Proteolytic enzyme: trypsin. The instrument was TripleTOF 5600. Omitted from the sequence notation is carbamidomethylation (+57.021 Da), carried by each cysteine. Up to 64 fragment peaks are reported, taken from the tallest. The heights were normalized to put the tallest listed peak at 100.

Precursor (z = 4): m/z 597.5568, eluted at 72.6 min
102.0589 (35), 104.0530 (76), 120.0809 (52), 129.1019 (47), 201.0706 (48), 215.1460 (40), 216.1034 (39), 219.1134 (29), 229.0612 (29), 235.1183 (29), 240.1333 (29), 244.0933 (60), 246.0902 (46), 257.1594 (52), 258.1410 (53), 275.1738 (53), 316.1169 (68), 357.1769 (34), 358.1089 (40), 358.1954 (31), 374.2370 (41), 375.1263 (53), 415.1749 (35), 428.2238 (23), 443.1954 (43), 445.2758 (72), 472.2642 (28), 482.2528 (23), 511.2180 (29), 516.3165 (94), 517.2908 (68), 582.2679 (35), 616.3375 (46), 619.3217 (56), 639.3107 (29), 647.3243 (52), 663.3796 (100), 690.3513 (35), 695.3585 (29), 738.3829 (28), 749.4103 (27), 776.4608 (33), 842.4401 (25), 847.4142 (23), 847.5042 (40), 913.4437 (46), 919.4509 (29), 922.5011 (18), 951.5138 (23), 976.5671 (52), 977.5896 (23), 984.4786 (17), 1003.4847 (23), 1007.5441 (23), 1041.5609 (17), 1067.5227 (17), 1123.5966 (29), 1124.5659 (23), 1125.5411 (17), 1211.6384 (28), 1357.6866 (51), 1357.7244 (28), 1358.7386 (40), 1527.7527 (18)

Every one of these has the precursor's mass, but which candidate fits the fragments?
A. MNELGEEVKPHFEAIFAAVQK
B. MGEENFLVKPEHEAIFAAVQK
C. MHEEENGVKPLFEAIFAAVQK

Answer: A (MNELGEEVKPHFEAIFAAVQK).

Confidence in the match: 99%
Annotation: y2 (275.1738); y3 (374.2370); y4 (445.2758); y5 (516.3165); y6 (663.3796); y7 (776.4608); y8 (847.5042); y10 (1123.5966); y12 (1357.7244); b2 (246.0902); b3 (375.1263); y1-H2O (129.1019); y2-H2O (257.1594); y2-NH3 (258.1410); b2-NH3 (229.0612); b3-NH3 (358.1089); internal NEL (357.1769); internal PHFEA (582.2679); Imm-M (104.0530); Imm-F (120.0809); y12 iso1 (1358.7386)